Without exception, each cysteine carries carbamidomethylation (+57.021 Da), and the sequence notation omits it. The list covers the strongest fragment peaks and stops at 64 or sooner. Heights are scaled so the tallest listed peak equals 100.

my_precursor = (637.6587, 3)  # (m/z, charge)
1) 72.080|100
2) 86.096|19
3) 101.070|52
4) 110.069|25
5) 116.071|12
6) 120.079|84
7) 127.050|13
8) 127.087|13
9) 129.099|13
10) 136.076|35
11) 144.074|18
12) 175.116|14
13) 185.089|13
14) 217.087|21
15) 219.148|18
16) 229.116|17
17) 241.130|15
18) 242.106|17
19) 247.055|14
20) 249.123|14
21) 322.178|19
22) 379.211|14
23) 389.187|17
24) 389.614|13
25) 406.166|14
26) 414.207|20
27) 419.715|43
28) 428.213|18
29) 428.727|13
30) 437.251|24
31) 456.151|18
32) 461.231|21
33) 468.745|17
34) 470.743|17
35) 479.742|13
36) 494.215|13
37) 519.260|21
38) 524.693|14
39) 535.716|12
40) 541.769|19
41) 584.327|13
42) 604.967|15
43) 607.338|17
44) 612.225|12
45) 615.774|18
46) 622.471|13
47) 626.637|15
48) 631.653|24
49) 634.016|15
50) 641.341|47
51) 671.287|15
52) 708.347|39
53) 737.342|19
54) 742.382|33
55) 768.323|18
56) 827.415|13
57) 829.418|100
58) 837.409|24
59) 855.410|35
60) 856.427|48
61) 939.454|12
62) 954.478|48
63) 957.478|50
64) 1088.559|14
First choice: IAHGPMTFVQSTGFVYR, 0.99
Elemental formula: C88H131N23O23S
Calculated monoisotopic mass: 1909.9509 Da
Error: +1.8 ppm
Protein's organism: Haloferax mediterranei
Neutral mass: 1909.954 Da
Order not fixed by the main ion series: I1-G4, P5-T7, V15-Y16
Peak identities:
- imm(V), 72.080
- imm(L/I), 86.096
- imm(Q), 101.070
- imm(H), 110.069
- imm(F), 120.079
- imm(Y), 136.076
- y1, 175.116
- internal TF, 249.123
- b4, 379.211
- b8++, 428.213
- y3, 437.251
- b9-H2O++, 468.745
- b10++, 541.769
- y4, 584.327
- p-H2O+++, 631.653
- y5, 641.341
- b7, 708.347
- y6, 742.382
- a8, 827.415
- y7, 829.418
- b8-H2O, 837.409
- b8, 855.410
- y8-H2O, 939.454
- b9, 954.478
- y8, 957.478

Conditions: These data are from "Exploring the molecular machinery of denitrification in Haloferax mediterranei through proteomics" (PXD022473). The sample was taken from Haloferax mediterranei ATCC 33500. Sample details: strain: R-4 (ATCC 33500); material: membrane fraction (detergent micelles); genotype: wild type; treatment: anaerobic with 50 mM nitrate (denitrifying); time: 6 days anaerobic incubation; medium: 20% salt water with 0.5% yeast extract; extract: Triton X-100 solubilised membrane proteins; method: reversed-phase peptide LC, positive ESI QTOF, Auto MS/MS. The proteins underwent trypsin digestion. Fragmentation was done with CID.